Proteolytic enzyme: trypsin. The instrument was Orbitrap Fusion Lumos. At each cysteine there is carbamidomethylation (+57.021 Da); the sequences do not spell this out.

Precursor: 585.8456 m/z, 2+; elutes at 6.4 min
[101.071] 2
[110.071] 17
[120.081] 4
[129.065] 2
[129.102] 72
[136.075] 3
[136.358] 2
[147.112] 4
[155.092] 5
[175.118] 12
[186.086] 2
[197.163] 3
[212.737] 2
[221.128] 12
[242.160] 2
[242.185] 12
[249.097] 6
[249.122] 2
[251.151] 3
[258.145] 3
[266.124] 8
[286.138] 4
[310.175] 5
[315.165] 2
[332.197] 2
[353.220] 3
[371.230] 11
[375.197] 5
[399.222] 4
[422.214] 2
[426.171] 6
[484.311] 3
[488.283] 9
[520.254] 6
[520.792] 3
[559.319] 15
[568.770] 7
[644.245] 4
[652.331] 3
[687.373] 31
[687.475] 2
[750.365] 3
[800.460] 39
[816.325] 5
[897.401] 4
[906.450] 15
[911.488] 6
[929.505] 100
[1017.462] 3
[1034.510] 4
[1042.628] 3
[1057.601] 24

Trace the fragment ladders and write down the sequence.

Neutral precursor mass: 1169.677 Da, from m/z 585.8456 at charge 2+.

y series from the C-terminal end, starting value H2O + H+ (19.018):
y1 175.118: +156.100 = R
y3 375.197: +200.079 = a gap consistent with A + E
y4 488.283: +113.086 = L/I
y5 559.319: +71.036 = A
y6 687.373: +128.054 = Q
y7 800.460: +113.087 = L/I
y8 929.505: +129.045 = E
y9 1057.601: +128.096 = K
Going from the last y ion to the whole peptide (MH+): 113.08 = L/I

Stepping through the b ions from the N-terminus, beginning from a proton (1.007):
b2 242.185: +241.178 = a gap consistent with K + L/I
b3 371.230: +129.045 = E
b4 484.311: +113.081 = L/I

Sequence with mass gaps: LKELQAL[200.079]R. L is written for L/I.

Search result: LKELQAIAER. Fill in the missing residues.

Gap 200.079 -> AE (200.080)
Whole peptide: calculated 1169.677 Da, measured 1169.677.

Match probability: 99%
Peak annotations: [(929.51, "y8"), (800.46, "y7"), (687.37, "y6"), (1057.60, "y9"), (559.32, "y5"), (242.19, "b2"), (175.12, "y1"), (371.23, "b3"), (488.28, "y4"), (911.49, "y8-H2O"), (375.20, "y3"), (258.15, "internal KE"), (484.31, "b4"), (353.22, "b3-H2O"), (520.79, "y9-NH3++"), (101.07, "imm. Q")]